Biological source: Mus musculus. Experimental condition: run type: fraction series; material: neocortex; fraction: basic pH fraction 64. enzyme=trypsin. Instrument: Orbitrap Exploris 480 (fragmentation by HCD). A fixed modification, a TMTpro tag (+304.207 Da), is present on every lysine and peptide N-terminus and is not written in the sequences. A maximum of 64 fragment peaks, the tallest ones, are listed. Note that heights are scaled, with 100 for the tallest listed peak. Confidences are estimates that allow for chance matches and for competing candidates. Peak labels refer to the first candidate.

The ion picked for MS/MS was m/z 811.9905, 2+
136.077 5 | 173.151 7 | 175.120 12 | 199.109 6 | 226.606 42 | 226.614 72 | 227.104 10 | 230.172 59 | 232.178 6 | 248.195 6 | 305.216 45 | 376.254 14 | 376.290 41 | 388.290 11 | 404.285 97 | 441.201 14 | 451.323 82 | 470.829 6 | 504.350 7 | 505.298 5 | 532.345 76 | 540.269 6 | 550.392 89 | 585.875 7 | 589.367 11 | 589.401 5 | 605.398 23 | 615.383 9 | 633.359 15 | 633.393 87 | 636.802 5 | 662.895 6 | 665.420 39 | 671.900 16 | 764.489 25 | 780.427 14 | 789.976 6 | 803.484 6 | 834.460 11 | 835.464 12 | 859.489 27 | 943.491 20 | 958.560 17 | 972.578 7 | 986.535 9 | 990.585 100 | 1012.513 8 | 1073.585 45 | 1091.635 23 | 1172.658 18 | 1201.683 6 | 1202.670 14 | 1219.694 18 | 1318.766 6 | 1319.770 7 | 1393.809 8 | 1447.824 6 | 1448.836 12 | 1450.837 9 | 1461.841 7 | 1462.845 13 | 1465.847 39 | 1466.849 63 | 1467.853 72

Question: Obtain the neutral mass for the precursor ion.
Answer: 1621.966 Da, i.e. (m/z − 1.00728) × 2.

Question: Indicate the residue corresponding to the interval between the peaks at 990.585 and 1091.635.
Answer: gap=101.050; residue=threonine (T); residue mass=101.048

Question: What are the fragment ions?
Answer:
y1+ +K: 451.323
y2+ +V: 550.392
y3+ +D: 665.420
y4+ +V: 764.489
y6+ +PE: 990.585
y7+ +T: 1091.635
y8+ +Q: 1219.694
b1+ +V: 404.285
b2+ +Q: 532.345
b3+ +T: 633.393
b5+ +PE: 859.489
b6+ +V: 958.560
b7+ +D: 1073.585
b8+ +V: 1172.658
y6-H2O+: 972.578
y8-H2O+: 1201.683
y8-NH3+: 1202.670
b3-H2O+: 615.383
a1+: 376.290
a2+: 504.350
a3+: 605.398
precursor-NH3++: 803.484
int(TP): 199.109
int(PE): 227.104
int(PEVD): 441.201
int(PEVDV): 540.269
whole tag: 305.216

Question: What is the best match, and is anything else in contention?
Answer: VQTPEVDVK (99%)

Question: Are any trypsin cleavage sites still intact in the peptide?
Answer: No, none.

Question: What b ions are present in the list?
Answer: b1, b2, b3, b5, b6, b7 and b8.

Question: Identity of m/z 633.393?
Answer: m/z 633.393 corresponds to b3+, i.e. the first 3 residues (VQT), charge 1+.